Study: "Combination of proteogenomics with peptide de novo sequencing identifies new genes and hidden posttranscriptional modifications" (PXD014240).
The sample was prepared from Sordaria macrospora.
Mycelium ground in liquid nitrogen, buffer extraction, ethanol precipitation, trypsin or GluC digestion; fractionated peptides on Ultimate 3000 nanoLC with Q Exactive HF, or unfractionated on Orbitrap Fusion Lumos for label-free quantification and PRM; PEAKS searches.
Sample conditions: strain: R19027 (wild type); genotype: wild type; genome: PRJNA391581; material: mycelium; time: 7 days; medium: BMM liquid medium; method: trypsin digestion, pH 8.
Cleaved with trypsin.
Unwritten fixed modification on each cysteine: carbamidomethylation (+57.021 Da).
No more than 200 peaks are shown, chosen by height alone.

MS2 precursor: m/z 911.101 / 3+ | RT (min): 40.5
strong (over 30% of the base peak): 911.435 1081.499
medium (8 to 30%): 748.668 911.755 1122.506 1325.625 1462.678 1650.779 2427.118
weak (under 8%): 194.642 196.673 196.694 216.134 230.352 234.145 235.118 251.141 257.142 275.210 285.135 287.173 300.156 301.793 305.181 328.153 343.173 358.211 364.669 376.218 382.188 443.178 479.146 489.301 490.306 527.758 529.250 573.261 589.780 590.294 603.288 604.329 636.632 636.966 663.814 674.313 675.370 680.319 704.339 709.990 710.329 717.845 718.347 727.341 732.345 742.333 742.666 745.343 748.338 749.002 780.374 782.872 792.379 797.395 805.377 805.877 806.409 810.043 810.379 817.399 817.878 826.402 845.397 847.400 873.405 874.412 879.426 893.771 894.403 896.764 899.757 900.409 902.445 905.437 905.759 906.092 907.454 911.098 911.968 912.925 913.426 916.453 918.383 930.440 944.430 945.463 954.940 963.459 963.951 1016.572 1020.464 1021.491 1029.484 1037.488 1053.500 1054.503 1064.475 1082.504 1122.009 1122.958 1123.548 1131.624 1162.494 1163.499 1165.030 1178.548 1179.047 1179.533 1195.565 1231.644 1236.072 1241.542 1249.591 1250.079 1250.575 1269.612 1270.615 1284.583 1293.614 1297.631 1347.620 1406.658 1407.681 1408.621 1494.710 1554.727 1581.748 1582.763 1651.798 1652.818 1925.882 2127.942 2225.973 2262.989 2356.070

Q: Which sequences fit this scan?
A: {"RGETETAQAHPFHFTNTMADLAASK": 0.99}

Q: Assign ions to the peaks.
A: 216.134 y2-H2O, 234.145 y2, 235.118 int HP, 285.135 int FH, 287.173 y3-H2O, 300.156 int ADL, 305.181 y3, 343.173 b3, 358.211 y4-H2O, 364.669 b7-NH3++, 376.218 y4, 382.188 int HPF, 489.301 y5, 490.306 y5 M+1, 573.261 b5, 589.780 b11++, 604.329 y6, 674.313 b6, 675.370 y7, 727.341 b7-H2O, 745.343 b7, 805.377 b14++, 806.409 y8, 817.399 y15-NH3++, 847.400 b15-NH3++, 873.405 b8, 874.412 b8 M+1, 905.437 parent-NH3+++, 907.454 y9, 911.098 parent+++, 912.925 b16++, 916.453 a9, 944.430 b9, 954.940 b17-NH3++, 963.459 b17++, 1020.464 b18-NH3++, 1021.491 y10, 1029.484 y19++, 1053.500 a10, 1054.503 a10 M+1, 1064.475 b19++, 1081.499 b10, 1082.504 b10 M+1, 1122.009 b20++, 1178.548 b11, 1249.591 b23++, 1269.612 y12, 1270.615 y12 M+1, 1284.583 b24-NH3++, 1297.631 a12, 1325.625 b12, 1406.658 y13, 1462.678 b13, 1650.779 y15, 1925.882 b17, 2127.942 b19, 2225.973 b20-NH3, 2356.070 b21, 2427.118 b22

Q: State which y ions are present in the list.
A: y2, y3, y4, y5, y6, y7, y8, y9, y10, y12, y13, y15 and y19.

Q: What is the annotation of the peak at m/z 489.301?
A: m/z 489.301 = y5; the last 5 residues (LAASK), charge 1+.

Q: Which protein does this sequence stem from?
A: FAD dependent oxidoreductase domain-containing protein (SMACR_06593, A0A8S8ZTL9), residues 208 to 232.

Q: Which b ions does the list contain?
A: b3, b5, b6, b7, b8, b9, b10, b11, b12, b13, b14, b16, b17, b19, b20, b21, b22 and b23.